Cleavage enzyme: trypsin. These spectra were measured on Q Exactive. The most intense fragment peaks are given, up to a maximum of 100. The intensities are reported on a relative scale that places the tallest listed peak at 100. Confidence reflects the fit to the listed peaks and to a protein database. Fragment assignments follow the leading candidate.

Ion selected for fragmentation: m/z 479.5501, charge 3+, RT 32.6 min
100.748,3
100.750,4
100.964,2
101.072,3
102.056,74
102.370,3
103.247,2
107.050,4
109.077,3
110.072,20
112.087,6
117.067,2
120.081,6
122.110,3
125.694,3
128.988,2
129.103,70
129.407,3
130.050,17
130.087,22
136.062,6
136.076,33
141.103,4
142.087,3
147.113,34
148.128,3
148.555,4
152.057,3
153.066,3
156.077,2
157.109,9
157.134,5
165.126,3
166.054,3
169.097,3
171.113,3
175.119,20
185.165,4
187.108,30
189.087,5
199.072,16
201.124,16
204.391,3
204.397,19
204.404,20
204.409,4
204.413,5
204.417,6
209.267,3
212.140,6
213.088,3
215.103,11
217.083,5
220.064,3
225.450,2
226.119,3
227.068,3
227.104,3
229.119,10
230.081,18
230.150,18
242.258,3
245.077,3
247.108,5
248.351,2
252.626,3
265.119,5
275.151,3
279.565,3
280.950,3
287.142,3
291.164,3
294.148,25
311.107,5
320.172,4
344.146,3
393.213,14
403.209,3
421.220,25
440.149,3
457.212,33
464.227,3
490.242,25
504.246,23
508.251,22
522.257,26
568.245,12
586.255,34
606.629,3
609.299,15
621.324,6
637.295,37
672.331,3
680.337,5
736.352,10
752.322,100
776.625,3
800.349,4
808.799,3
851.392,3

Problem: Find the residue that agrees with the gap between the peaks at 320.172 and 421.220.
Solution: Taking the difference yields 101.048, in agreement with threonine (T), residue mass 101.048.

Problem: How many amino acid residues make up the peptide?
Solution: 11 amino acid residues.

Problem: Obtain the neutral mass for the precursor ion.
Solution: 1435.628 Da. Working: subtract the proton mass 1.00728 from the m/z, then multiply by 3.

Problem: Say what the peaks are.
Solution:
mz,ion
102.06,E immonium
112.09,R-NH3 immonium
129.10,y1-H2O
130.09,y1-NH3
136.08,Y immonium
147.11,y1
230.15,y2-CH4SO
294.15,y2
320.17,b2
344.15,int(EDV)
393.21,y3-CH4SO
403.21,b3-H2O
421.22,b3
440.15,int(EYM(ox))
457.21,y3
490.24,b4-H2O
508.25,b4
522.26,y4-CH4SO
568.25,y4-H2O
586.26,y4
609.30,a5
621.32,y5-CH4SO
637.30,b5
736.35,y6-CH4SO
752.32,b6
800.35,y6
851.39,b7

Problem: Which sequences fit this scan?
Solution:
1. RYTSEDVEYM(ox)K, probability 0.99

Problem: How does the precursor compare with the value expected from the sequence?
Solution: The theoretical value, m/z 479.5503, yields a relative error of -0.3 ppm.